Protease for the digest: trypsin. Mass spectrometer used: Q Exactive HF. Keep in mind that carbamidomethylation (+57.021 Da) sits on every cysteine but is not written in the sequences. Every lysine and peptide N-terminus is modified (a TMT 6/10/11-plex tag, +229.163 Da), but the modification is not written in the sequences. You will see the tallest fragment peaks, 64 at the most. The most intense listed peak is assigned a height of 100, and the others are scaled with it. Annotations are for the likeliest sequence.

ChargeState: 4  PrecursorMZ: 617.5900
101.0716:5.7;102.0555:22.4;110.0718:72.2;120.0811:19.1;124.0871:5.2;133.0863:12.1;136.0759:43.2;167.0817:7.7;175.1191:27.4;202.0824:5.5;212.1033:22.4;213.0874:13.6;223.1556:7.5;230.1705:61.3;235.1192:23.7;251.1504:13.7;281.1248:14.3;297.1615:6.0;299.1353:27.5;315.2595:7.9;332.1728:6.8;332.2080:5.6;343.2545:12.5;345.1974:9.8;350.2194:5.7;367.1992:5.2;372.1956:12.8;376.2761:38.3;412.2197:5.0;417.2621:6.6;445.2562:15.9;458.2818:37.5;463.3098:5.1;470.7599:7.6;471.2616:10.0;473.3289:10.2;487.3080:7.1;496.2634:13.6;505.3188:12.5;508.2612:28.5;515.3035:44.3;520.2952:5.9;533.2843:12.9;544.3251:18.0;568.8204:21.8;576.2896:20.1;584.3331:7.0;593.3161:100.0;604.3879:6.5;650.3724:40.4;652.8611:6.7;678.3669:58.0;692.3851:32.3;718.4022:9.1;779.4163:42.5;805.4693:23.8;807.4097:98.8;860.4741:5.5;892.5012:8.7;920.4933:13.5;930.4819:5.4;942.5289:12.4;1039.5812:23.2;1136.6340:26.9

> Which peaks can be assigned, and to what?
m/z 102.0555: imm(E)
m/z 110.0718: imm(H)
m/z 136.0759: imm(Y)
m/z 175.1191: y1
m/z 202.0824: int. NS
m/z 212.1033: int. PN
m/z 223.1556: int. HL-CO
m/z 230.1705: tag ion
m/z 235.1192: int. PH
m/z 251.1504: int. HL
m/z 281.1248: int. PNS-H2O
m/z 297.1615: y5²⁺
m/z 299.1353: int. PNS
m/z 315.2595: a1
m/z 332.1728: int. PPH
m/z 343.2545: b1
m/z 350.2194: int. HLV
m/z 412.2197: int. LPNS
m/z 445.2562: int. LPPH
m/z 458.2818: b2
m/z 487.3080: a3
m/z 496.2634: y4
m/z 515.3035: b3
m/z 520.2952: y9²⁺
m/z 544.3251: int. PPHLV
m/z 568.8204: y10²⁺
m/z 576.2896: y5-NH3
m/z 593.3161: y5
m/z 650.3724: a4
m/z 678.3669: b4
m/z 692.3851: y6
m/z 779.4163: a5
m/z 805.4693: y7
m/z 807.4097: b5
m/z 892.5012: a6
m/z 920.4933: b6
m/z 942.5289: y8
m/z 1039.5812: y9
m/z 1136.6340: y10

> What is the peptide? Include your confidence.
- LDGYELPNSLPPHLVPPSHR | 0.99

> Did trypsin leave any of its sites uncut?
Zero missed sites.

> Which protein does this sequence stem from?
EH domain-containing protein 4 (Ehd4, Q9EQP2), residues 515 to 534.